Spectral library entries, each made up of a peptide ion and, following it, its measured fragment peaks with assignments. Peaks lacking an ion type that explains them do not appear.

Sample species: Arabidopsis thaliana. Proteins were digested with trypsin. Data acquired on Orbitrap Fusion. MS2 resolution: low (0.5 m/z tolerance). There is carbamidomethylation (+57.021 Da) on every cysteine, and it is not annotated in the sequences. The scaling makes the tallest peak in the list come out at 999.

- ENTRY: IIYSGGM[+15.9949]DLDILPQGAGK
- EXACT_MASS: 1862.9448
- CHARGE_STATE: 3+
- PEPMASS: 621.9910
m/z	I(rel)	ion
1082.5	115	b10 M+1
1081.4	167	b10
899.5	93	y9 M+1
898.5	200	y9
853.4	134	b8
795.6	70	b15++
783.5	158	y8
710.4	83	a7
671.5	93	y7 M+1
670.4	226	y7
591.2	77	b6
558.3	291	y6 M+1
557.3	999	y6
539.3	97	y6-H2O
460.2	70	y5
332.2	221	y4
279.2	81	y6++
227.1	175	b2
199.1	359	a2
187.1	68	y2-NH3
147.1	93	y1
136.0	160	imm(Y)
129.1	100	y1-H2O
Conf.: 0.99

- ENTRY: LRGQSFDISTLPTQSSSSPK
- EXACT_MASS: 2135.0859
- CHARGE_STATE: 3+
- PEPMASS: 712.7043
m/z	I(rel)	ion
1219.7	132	y12
1218.7	88	b11
1106.6	100	b10 M+1
1105.7	126	b10
1088.6	152	b10-H2O M+1
1087.6	358	b10-H2O
1004.6	98	b9
919.5	589	y9 M+1
918.5	999	y9
917.6	223	b8
901.5	120	y9-NH3
821.6	100	y8
805.4	144	b7 M+1
804.5	556	b7
720.4	127	y7
592.5	98	y6
514.4	101	a5
228.3	109	b4++
Conf.: 0.99